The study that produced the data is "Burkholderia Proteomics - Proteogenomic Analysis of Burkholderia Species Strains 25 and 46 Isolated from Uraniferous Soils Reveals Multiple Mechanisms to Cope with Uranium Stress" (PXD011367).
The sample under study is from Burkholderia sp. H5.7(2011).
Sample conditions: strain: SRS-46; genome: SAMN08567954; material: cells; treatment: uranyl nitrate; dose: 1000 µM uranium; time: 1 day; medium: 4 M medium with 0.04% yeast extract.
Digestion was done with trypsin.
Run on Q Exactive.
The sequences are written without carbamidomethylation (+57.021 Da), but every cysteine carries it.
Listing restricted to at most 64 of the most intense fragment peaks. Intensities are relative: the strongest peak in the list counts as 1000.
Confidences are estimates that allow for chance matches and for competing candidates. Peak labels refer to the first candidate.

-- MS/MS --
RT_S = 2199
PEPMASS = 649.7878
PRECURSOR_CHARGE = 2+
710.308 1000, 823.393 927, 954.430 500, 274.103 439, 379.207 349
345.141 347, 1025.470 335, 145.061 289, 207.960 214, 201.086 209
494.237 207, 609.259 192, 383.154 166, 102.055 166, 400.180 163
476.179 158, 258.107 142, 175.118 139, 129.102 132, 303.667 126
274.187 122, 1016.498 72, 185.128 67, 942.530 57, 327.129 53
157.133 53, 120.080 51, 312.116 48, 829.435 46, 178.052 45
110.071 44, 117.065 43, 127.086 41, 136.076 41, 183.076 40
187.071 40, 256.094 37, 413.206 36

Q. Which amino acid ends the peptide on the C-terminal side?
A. Arginine [R].

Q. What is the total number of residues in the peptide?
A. A total of 12 residues.

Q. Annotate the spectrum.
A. [(175.118, "y_1+ +R"), (379.207, "y_3+ +FG"), (494.237, "y_4+ +D"), (609.259, "y_5+ +D"), (710.308, "y_6+ +T"), (823.393, "y_7+ +I"), (954.430, "y_8+ +M"), (1025.470, "y_9+ +A"), (145.061, "b_2+ +SG"), (274.103, "b_3+ +E"), (345.141, "b_4+ +A"), (476.179, "b_5+ +M"), (256.094, "b_3-H2O+"), (327.129, "b_4-H2O+"), (117.065, "a_2+"), (183.076, "int(EA-H2O)"), (187.071, "int(GE)"), (201.086, "int(EA)"), (258.107, "int(GEA)"), (102.055, "imm E"), (120.080, "imm F")]

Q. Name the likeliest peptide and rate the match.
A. SGEAMITDDFGR
Certainty: secure, 99%

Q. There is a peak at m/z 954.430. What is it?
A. Peak m/z 954.430 -> y_8+: the last 8 residues (MITDDFGR), charge 1+.

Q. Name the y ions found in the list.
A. y1, y3, y4, y5, y6, y7, y8 and y9.

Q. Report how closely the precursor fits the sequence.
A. The computed m/z is 649.7877; the error is therefore +0.1 ppm.